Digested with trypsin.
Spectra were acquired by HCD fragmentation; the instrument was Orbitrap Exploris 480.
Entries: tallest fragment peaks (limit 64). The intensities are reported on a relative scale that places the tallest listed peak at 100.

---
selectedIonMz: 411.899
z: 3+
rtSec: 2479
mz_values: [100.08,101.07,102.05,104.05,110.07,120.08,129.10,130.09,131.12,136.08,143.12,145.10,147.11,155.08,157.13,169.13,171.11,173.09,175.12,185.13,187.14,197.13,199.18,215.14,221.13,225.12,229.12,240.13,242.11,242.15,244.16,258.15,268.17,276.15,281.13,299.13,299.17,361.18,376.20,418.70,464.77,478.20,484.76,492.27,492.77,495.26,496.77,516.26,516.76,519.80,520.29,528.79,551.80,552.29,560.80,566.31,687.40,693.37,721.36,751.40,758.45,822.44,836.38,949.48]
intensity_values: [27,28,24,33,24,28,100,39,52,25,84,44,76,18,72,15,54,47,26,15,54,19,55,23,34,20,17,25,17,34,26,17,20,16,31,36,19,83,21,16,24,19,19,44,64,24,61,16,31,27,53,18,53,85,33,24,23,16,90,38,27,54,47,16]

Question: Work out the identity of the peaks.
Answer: y_1 +K (147.11), y_2 +E (276.15), y_6 (751.40), y_6(2+) (376.20), y_7 +A (822.44), y_9(2+) +GL (496.77), y_10(2+) +Q (560.80), b_2 +IQ (242.15), b_3 +G (299.17), y_1-18 (129.10), y_1-17 (130.09), y_2-18 (258.15), y_6-64 (687.40), y_9-64(2+) (464.77), y_10-18(2+) (551.80), y_10-17(2+) (552.29), b_2-17 (225.12), imm Q (101.07), imm E (102.05), imm M (104.05)

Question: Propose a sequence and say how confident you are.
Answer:
* IQGLASM(ox)KLEK | high, 99%
Looks chimeric with: ATIIDPENHPK/3 at m/z 412.22, with b_2 (173.09), y_2 (244.16), y_4 (495.26), y_6 (721.36), y_7 (836.38), y_8 (949.48)